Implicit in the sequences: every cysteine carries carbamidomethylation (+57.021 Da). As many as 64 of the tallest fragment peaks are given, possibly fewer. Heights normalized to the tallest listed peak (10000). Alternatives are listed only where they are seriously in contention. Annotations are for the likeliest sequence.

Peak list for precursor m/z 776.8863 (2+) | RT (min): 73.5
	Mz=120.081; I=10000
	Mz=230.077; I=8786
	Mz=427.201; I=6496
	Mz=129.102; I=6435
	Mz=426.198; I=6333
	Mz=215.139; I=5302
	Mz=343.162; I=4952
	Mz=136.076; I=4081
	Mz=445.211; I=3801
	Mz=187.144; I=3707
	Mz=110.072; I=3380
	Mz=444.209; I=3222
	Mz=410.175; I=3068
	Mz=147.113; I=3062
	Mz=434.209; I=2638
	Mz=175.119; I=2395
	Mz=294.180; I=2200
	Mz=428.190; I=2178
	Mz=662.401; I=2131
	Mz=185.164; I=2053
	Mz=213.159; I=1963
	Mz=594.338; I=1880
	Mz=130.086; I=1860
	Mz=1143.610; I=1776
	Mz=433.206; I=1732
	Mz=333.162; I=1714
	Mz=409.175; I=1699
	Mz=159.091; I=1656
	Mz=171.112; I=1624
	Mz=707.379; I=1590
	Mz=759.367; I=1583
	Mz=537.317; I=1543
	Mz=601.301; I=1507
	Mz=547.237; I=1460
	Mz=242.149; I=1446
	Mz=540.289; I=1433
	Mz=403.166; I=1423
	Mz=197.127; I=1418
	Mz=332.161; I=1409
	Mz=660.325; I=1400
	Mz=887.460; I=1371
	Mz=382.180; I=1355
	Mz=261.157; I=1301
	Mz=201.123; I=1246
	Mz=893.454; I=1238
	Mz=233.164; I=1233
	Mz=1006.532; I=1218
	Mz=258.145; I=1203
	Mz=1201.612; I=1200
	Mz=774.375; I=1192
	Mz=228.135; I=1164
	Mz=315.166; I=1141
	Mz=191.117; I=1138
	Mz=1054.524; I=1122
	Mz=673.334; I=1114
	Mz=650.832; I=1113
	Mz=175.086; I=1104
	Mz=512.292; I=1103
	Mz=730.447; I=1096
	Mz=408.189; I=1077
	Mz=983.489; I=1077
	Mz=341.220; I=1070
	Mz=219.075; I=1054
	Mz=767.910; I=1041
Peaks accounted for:
147.113	y1 +K
294.180	y2 +F
512.292	y4 +FA
893.454	y7 +FSF
1006.532	y8 +I
1143.610	y9 +H
410.175	b4
547.237	b5 +H
660.325	b6 +I
129.102	y1-18
130.086	y1-17
382.180	a4
110.072	Imm-H
120.081	Imm-F
Suggested sequence: SGQHHIFSFFAFK (99%)
Formula: C76H101N19O17 | Calculated monoisotopic mass: 1551.7623 Da | Protein match: Ankyrin-2 (ANK2, Q01484)

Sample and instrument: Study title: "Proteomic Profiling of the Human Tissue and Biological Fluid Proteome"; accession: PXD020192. The sample comes from Homo sapiens. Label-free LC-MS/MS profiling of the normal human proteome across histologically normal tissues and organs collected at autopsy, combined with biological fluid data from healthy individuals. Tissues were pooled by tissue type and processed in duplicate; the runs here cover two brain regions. Conditions of this sample: material: frontal cortex; clinical group: normal. The digest was prepared with trypsin. Measured on Q Exactive HF (HCD).